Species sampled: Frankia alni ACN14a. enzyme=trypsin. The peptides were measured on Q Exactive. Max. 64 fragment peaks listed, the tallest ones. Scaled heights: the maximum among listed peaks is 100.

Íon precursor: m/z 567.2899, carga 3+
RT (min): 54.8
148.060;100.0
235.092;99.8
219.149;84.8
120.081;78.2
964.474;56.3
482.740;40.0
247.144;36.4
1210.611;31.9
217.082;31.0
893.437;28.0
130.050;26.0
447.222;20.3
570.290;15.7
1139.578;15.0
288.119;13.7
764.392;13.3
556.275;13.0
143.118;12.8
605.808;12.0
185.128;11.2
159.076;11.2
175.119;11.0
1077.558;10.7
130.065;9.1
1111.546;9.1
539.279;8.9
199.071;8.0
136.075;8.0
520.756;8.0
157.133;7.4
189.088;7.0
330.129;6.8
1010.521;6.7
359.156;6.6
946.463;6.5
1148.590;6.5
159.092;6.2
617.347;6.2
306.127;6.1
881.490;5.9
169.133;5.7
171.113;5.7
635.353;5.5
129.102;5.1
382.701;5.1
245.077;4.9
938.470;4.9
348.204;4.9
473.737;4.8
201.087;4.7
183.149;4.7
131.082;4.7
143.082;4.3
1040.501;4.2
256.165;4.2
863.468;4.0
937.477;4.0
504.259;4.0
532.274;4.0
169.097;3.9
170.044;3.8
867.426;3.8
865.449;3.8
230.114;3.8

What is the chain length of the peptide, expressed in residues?
Length: 16 residues.

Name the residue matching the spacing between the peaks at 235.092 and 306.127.
With a residue mass of 71.037, alanine (A) matches the gap of 71.035.

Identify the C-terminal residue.
Glutamate, symbol E.

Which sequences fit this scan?
VFPIHSSIEEALAASE - 0.99

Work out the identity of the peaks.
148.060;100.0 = y1
235.092;99.8 = y2
219.149;84.8 = a2
120.081;78.2 = imm F
964.474;56.3 = ?
482.740;40.0 = ?
247.144;36.4 = b2
1210.611;31.9 = b11
217.082;31.0 = y2-H2O
893.437;28.0 = ?
130.050;26.0 = y1-H2O
447.222;20.3 = ?
570.290;15.7 = b10 2+
1139.578;15.0 = b10
288.119;13.7 = y3-H2O
764.392;13.3 = ?
556.275;13.0 = ?
143.118;12.8 = ?
605.808;12.0 = b11 2+
185.128;11.2 = int AL
159.076;11.2 = int AS
175.119;11.0 = ?
1077.558;10.7 = ?
130.065;9.1 = ?
1111.546;9.1 = ?
539.279;8.9 = ?
199.071;8.0 = ?
136.075;8.0 = ?
520.756;8.0 = ?
157.133;7.4 = int AL-CO
189.088;7.0 = ?
330.129;6.8 = int EEA
1010.521;6.7 = b9
359.156;6.6 = y4-H2O
946.463;6.5 = ?
1148.590;6.5 = ?
159.092;6.2 = ?
617.347;6.2 = ?
306.127;6.1 = y3
881.490;5.9 = b8
169.133;5.7 = ?
171.113;5.7 = ?
635.353;5.5 = int PIHSSI
129.102;5.1 = ?
382.701;5.1 = ?
245.077;4.9 = ?
938.470;4.9 = ?
348.204;4.9 = int PIH
473.737;4.8 = ?
201.087;4.7 = int EA
183.149;4.7 = ?
131.082;4.7 = int AS-CO
143.082;4.3 = int AA
1040.501;4.2 = ?
256.165;4.2 = int ALA
863.468;4.0 = ?
937.477;4.0 = ?
504.259;4.0 = ?
532.274;4.0 = ?
169.097;3.9 = ?
170.044;3.8 = ?
867.426;3.8 = ?
865.449;3.8 = ?
230.114;3.8 = int AAS

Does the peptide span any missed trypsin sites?
Zero.